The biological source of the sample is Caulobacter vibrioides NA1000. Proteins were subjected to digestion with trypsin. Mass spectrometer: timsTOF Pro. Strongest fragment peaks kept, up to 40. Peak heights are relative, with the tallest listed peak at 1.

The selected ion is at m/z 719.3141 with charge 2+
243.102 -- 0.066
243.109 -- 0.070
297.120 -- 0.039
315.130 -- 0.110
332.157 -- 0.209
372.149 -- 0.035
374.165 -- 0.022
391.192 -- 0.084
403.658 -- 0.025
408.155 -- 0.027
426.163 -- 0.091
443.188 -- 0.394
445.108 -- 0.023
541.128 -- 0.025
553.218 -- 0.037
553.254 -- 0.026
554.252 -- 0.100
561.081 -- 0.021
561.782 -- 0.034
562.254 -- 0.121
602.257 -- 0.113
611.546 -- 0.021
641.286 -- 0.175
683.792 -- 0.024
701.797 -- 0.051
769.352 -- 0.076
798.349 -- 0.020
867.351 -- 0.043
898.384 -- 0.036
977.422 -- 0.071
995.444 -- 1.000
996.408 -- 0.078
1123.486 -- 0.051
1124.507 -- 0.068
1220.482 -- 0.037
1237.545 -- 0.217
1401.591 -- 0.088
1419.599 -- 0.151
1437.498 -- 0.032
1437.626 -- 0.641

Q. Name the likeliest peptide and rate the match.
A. AENQPEQSYSER
Probability correct: 0.99
Runners-up: none close

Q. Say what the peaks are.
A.
int NQ	243.109
b3-18	297.120
b3	315.130
int ENQ	372.149
y3-17	374.165
y3	391.192
b4-17	426.163
b4	443.188
y9-18^2	553.254
y4	554.252
y9^2	562.254
y5	641.286
y11^2	683.792
y6	769.352
b8-17	867.351
y7	898.384
y8-18	977.422
y8	995.444
y9	1123.486
y10	1237.545
precursor	1437.626

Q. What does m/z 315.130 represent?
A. The ion observed at m/z 315.130 is b3. It represents the first 3 residues (AEN), charge 1+.